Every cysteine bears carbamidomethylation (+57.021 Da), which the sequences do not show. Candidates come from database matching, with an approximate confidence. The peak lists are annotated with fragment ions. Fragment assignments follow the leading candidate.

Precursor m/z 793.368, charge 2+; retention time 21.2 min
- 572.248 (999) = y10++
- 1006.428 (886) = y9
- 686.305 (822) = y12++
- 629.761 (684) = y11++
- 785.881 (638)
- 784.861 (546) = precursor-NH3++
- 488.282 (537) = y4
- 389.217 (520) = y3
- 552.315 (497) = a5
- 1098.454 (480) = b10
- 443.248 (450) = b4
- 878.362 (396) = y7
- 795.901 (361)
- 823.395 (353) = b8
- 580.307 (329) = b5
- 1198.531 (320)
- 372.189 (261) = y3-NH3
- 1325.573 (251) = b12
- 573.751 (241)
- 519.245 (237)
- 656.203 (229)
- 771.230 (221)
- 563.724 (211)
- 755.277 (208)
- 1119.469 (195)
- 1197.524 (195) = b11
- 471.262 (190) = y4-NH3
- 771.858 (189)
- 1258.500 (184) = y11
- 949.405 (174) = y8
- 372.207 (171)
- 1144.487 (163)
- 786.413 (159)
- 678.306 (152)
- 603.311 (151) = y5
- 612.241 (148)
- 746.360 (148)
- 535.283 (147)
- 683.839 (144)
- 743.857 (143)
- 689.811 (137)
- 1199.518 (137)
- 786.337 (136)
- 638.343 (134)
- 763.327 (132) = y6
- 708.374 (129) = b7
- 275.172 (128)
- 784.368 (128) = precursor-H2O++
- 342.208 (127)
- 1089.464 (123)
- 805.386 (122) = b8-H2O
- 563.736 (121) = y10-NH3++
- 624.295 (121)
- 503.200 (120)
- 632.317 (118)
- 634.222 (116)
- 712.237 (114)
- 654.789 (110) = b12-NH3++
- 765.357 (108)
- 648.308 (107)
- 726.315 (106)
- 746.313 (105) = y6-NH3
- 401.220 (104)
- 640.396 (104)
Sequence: TLIDHGADCDVQNK
Confidence in the match: secure, 99%
Lower-ranked matches: -
Modified residues: only the fixed ones
Formula: C64H104N20O25S
Share of listed intensity explained: 60%
Bond coverage: 11 of 13
Order taken from the database: T1-L2, N13-K14

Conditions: Organism(s): Adineta vaga. Recorded for this sample: material: whole animal soluble protein extract. Proteolysis: trypsin. Spectrometer: timsTOF Pro.